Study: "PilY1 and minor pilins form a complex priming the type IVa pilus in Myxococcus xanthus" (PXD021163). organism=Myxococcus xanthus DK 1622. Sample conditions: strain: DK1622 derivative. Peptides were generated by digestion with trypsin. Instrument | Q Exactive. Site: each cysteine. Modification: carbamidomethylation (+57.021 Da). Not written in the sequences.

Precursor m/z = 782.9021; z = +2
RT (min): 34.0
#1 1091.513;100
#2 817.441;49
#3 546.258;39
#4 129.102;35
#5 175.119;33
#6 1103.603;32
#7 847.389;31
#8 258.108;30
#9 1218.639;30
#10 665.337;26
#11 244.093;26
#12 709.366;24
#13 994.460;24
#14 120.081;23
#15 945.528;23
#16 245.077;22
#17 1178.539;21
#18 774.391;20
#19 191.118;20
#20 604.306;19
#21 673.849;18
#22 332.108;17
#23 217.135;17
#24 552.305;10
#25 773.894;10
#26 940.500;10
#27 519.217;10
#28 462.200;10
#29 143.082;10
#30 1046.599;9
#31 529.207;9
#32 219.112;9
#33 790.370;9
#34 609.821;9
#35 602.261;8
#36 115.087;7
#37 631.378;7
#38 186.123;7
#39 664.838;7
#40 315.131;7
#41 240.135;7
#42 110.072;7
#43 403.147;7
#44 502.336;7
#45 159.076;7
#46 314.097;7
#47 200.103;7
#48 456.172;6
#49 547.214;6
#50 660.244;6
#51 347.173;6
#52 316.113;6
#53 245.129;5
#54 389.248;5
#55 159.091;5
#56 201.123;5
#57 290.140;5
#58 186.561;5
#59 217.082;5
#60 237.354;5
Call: FAQDGTKGEELTLR, probability 0.99
Modifications: none
Monoisotopic mass: 1563.7893 Da
Matched intensity: 49%
Bonds covered: 11 of 13
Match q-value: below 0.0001
Protein: GTPase Obg (obg, Q1DC95)
Protein positions: 140-153
Order not shown by the fragments: G8-E9, T12-L13
Peak annotations: 120.08: immonium F, 159.08: GT internal, 175.12: y1, 186.12: KG internal, 191.12: a2, 200.10: AQ internal, 219.11: b2, 244.09: QD internal, 315.13: AQD internal, 316.11: GEE internal, 347.17: b3, 389.25: y3, 462.20: b4, 502.34: y4, 519.22: b5, 552.31: y10++, 602.26: b6-H2O, 609.82: y11++, 631.38: y5, 664.84: y12-H2O++, 665.34: y12-NH3++, 673.85: y12++, 709.37: y13++, 773.89: prec-H2O++, 774.39: prec-NH3++, 817.44: y7, 945.53: y8, 1046.60: y9, 1103.60: y10, 1218.64: y11
Another precursor seems to contribute: AADESPFGGEGGTVDR, 2+, precursor 782.85. Ions: 143.08: b2, 258.11: b3, 604.31: y6, 790.37: y8, 847.39: y9, 994.46: y10, 1091.51: y11, 1178.54: y12